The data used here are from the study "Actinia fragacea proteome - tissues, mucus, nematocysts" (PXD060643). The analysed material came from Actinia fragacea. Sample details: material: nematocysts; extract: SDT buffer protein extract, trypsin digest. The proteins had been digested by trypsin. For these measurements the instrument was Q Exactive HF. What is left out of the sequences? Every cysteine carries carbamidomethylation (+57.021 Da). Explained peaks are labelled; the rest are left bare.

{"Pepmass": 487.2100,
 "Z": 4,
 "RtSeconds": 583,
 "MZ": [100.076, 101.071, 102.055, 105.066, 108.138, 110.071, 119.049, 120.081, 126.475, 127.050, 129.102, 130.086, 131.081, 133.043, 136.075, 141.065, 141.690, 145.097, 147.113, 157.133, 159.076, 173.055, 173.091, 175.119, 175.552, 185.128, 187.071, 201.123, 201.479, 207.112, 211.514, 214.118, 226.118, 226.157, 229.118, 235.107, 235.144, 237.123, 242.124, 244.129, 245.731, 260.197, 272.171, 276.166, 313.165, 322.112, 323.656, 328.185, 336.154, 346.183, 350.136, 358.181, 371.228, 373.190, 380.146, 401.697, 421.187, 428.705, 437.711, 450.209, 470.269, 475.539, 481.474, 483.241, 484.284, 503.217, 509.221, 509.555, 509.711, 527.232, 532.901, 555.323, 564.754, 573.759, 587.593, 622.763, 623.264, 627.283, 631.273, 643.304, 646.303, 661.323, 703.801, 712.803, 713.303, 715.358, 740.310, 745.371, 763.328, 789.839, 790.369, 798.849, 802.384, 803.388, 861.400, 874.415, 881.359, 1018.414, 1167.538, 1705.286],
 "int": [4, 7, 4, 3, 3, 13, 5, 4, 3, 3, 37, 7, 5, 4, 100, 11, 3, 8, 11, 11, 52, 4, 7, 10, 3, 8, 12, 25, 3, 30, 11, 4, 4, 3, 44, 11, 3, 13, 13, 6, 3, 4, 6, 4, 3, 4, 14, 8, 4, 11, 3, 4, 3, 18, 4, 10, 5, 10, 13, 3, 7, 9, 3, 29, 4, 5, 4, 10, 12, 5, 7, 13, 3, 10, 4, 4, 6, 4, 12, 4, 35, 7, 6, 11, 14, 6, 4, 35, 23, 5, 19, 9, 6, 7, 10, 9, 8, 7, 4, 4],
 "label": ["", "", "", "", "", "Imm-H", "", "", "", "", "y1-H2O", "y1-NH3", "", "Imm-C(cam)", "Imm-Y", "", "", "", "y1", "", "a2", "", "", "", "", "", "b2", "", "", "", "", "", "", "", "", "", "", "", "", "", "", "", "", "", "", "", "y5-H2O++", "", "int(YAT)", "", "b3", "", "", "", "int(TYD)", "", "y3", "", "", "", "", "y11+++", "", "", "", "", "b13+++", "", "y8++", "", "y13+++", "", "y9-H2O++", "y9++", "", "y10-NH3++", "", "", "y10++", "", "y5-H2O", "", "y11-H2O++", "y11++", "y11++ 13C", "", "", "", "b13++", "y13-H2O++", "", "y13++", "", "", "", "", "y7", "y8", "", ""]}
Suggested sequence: DAYATYDKHGCKDNCK
Confidence: 0.99
Also possible: nothing close
Modifications: only the fixed ones
Molecular formula: C80H120N24O29S2
Theoretical neutral mass: 1944.8094 Da
Matched intensity: 43%
Cleavages seen: 9 of 15
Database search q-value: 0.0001